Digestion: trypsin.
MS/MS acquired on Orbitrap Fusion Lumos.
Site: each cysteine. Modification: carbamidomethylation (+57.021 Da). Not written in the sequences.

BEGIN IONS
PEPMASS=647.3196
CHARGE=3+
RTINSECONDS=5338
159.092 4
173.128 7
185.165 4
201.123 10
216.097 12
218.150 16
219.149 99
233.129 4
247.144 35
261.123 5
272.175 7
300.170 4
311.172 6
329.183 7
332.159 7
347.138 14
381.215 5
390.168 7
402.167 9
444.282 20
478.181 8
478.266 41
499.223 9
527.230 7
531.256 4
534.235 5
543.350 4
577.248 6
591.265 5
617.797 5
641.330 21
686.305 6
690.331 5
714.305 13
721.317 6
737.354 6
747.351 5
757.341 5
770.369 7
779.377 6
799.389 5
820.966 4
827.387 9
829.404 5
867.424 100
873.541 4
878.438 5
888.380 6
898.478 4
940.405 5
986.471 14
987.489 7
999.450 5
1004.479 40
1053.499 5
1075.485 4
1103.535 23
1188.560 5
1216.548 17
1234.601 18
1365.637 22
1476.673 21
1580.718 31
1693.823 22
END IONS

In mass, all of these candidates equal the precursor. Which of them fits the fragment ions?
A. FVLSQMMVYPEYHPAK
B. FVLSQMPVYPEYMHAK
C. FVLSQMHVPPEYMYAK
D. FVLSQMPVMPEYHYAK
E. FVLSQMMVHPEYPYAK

E, which is FVLSQMMVHPEYPYAK. Compare the matched b and y ions: 10 for A, 8 for B, 9 for C, 9 for D and 15 for E.

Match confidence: confident, 99%
Ions assigned: 201.123 -> y2-NH3 | 216.097 -> internal SQ | 218.150 -> y2 | 219.149 -> a2 | 233.129 -> internal YP-CO | 247.144 -> b2 | 261.123 -> internal YP | 311.172 -> internal LSQ-H2O | 329.183 -> internal LSQ | 332.159 -> internal PYA | 347.138 -> internal SQM | 381.215 -> y3 | 390.168 -> internal PEY | 478.181 -> internal SQMM | 478.266 -> y4 | 617.797 -> y10++ | 641.330 -> y5 | 721.317 -> internal PEYPYA | 747.351 -> y12++ | 770.369 -> y6 | 867.424 -> y7 | 986.471 -> y8-H2O | 1004.479 -> y8 | 1103.535 -> y9 | 1234.601 -> y10 | 1365.637 -> y11 | 1476.673 -> y12-NH3 | 1580.718 -> y13 | 1693.823 -> y14